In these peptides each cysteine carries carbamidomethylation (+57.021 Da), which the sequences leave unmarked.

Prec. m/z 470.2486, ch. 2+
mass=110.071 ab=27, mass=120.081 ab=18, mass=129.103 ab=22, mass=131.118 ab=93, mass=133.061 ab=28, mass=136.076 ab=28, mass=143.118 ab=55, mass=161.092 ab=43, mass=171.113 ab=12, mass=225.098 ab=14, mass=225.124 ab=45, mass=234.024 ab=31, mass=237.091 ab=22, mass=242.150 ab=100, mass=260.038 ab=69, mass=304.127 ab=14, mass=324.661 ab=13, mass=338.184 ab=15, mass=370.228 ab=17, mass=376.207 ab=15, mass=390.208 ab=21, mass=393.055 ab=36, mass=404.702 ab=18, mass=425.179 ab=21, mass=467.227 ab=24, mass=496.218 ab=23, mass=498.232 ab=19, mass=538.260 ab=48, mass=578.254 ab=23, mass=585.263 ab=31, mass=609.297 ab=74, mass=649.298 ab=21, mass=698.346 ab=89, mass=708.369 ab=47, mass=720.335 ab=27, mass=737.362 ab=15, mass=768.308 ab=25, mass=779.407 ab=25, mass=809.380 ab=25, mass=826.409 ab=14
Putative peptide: LQISHEAAA
Match confidence: very strong
Modified residues: none | Monoisotopic mass: 938.4821 Da | Mass error: +0.5 ppm | Backbone bonds with an ion: 6 of 8 | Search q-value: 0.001 | Protein match: ATP-dependent RNA helicase A (DHX9, Q08211) | Precursor neutral mass: 938.483 Da | Order taken from the database: H5-E6
Identified fragments:
mz,ion
110.071,imm(H)
161.092,y2
225.124,b2-17
242.150,b2
338.184,int ISH
390.208,b7^2
404.702,y8-18^2
425.179,int SHEA
467.227,int ISHE
498.232,y5
585.263,y6
698.346,y7
708.369,b6
779.407,b7
809.380,y8-17
826.409,y8

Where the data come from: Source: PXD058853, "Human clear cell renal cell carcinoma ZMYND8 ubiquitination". Species of origin: Homo sapiens. The study asks how the ubiquitin ligase adaptor SPOP modifies ZMYND8 in clear cell renal cell carcinoma and drives mTOR inhibitor resistance. For this dataset, tagged ZMYND8 was co-expressed with ubiquitin and SPOP in 293T cells and immunopurified (anti-HA or anti-Flag) to map ubiquitination sites. Conditions of this sample: strain: HEK293T; material: cell lysate immunoprecipitate; genotype: overexpression of tagged ZMYND8, ubiquitin and SPOP. enzyme=trypsin. Spectra were acquired on LTQ Orbitrap Elite. These are deconvoluted peaks, so an ion of higher charge, the precursor included, can appear at its 1+ m/z.